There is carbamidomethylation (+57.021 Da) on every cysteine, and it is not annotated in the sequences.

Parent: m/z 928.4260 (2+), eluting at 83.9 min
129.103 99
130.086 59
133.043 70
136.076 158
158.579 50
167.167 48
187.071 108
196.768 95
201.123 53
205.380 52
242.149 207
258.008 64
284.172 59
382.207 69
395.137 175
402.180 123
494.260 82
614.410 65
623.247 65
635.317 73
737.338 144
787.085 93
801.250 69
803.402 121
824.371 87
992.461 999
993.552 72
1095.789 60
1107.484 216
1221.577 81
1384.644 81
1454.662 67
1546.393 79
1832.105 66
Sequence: LQCAYLDPASPGMGYGR
Posterior probability: 0.90
Close rivals: -
Explained intensity: 56%
Backbone bonds with an ion: 6 of 16
Protein: Rho GTPase-activating protein 35 (arhgap35a, A0A8C4GEF6)
Residues: 735-751
Neutral mass: 1854.837 Da
Fragment ions:
129.103 99 ?
130.086 59 ?
133.043 70 imm. C(cam)
136.076 158 imm. Y
158.579 50 ?
167.167 48 ?
187.071 108 ?
196.768 95 ?
201.123 53 ?
205.380 52 ?
242.149 207 b2
258.008 64 ?
284.172 59 ?
382.207 69 ?
395.137 175 CAY internal
402.180 123 b3
494.260 82 ?
614.410 65 ?
623.247 65 ?
635.317 73 ?
737.338 144 y7
787.085 93 ?
801.250 69 ?
803.402 121 ?
824.371 87 y8
992.461 999 y10
993.552 72 ?
1095.789 60 ?
1107.484 216 y11
1221.577 81 ?
1384.644 81 ?
1454.662 67 y14
1546.393 79 ?
1832.105 66 ?

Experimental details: Species: Dicentrarchus labrax. Liver protein extracted in urea/thiourea/CHAPS, 2-D cleanup, SP3 preparation, Trypsin/LysC digestion; nanoLC on 50 cm C18 EASY-Spray column coupled to Q Exactive, positive DDA top-10 HCD; TOP3 precursor-intensity label-free quantification. The protease used was trypsin. Spectrometer: Q Exactive.